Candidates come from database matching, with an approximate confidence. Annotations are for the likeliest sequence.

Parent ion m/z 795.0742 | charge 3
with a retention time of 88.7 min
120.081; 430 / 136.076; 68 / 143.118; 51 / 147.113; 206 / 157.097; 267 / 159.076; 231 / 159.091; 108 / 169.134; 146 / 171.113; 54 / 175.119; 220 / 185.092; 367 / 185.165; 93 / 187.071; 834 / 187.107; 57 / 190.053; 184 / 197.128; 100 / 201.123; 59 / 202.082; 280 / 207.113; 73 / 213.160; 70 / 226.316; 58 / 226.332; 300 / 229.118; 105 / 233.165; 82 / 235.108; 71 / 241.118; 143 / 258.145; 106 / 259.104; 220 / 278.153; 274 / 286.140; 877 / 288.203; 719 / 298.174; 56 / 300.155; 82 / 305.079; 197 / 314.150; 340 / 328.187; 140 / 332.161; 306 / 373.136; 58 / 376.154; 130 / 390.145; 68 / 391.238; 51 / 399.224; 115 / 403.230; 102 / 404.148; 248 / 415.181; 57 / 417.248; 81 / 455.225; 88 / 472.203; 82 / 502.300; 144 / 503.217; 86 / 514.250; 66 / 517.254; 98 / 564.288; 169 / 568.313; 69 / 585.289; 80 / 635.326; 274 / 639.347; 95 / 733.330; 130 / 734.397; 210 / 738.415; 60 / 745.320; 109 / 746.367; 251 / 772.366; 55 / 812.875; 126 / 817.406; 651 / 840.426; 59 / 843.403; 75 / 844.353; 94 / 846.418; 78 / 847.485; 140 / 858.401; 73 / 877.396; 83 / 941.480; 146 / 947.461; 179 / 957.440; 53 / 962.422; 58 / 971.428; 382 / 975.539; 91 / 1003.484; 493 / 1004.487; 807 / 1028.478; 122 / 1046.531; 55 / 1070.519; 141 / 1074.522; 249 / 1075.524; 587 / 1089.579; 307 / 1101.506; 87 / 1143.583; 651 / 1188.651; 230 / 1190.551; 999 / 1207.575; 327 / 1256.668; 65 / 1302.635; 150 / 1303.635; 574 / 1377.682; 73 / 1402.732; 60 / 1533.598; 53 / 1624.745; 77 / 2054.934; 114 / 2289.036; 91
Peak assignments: 175.119 [y1 +R] | 517.254 [y4 +PMN] | 733.330 [y6 +DT] | 846.418 [y7 +L] | 947.461 [y8 +T] | 1046.531 [y9 +V] | 1143.583 [y10 +P] | 1256.668 [y11 +L] | 202.082 [b2 +NS] | 259.104 [b3 +G] | 390.145 [b4 +M] | 957.440 [b11] | 1028.478 [b12 +A]
Match: NSGMPSGAAAIAVLPVTLDTPMNR
Confidence: fairly confident
Next best: none close
Modifications: none
Explained intensity: 11%
Precursor neutral mass: 2382.201 Da
Order taken from the database: N1-S2, P5-I11, D19-T20, P21-N23

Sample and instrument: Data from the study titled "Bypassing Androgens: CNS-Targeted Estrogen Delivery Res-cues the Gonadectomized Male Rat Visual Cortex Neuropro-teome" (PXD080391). The sample originates from Rattus norvegicus. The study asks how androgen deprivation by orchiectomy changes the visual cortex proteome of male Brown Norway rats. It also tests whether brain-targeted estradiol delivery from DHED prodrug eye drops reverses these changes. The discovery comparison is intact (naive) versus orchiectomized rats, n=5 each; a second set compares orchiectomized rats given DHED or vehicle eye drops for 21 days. Recorded for this sample: strain: Brown Norway; material: visual cortex; treatment: orchiectomy. The protease used was trypsin. Acquired on Orbitrap Exploris 480.